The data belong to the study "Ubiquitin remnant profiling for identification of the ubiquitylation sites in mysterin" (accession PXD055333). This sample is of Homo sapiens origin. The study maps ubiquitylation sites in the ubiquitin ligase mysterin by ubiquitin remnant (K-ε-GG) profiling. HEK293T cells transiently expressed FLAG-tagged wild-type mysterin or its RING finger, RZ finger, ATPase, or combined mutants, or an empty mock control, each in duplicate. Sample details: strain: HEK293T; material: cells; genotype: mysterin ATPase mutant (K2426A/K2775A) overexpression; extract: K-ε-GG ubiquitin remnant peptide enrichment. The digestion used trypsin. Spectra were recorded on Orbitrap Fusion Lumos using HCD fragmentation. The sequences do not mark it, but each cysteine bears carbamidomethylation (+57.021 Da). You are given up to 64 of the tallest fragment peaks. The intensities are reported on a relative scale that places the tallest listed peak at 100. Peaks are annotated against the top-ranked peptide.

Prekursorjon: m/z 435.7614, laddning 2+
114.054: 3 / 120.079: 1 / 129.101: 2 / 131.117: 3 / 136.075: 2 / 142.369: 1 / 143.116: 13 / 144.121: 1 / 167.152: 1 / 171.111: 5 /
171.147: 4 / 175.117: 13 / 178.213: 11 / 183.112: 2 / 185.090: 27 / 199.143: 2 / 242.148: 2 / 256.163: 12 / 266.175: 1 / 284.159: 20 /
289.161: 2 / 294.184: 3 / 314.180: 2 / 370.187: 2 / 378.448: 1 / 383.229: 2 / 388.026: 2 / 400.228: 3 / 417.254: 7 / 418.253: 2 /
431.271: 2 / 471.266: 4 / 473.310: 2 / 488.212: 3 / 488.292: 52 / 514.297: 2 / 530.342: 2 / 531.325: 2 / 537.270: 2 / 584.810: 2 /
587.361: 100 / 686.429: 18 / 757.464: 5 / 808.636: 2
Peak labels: 175.117 (y1 +R), 417.254 (y2 +K(+114.04)), 488.292 (y3 +A), 587.361 (y4 +V), 294.184 (y4^2), 686.429 (y5 +V), 757.464 (y6 +A), 114.054 (b1 +(+42.01)-A), 185.090 (b2 +A), 284.159 (b3 +V), 383.229 (b4 +V), 400.228 (y2-NH3), 471.266 (y3-NH3), 256.163 (a3), 143.116 (internal AV-CO), 171.111 (internal AV), 171.147 (internal VV-CO), 199.143 (internal VV), 314.180 (internal AK(+114.04)), 144.121 (internal AV-CO M+1)
Possible identities:
* (+42.01)-AAVVAK(+114.04)R, probability 99%
Chemical formula: C37H67N13O11
Calculated monoisotopic mass: 869.5083 Da
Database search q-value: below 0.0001
From protein: ER membrane protein complex subunit 6 (EMC6, Q9BV81)
Position in protein: 2-8
Organism: Homo sapiens
Measured neutral mass: 869.508 Da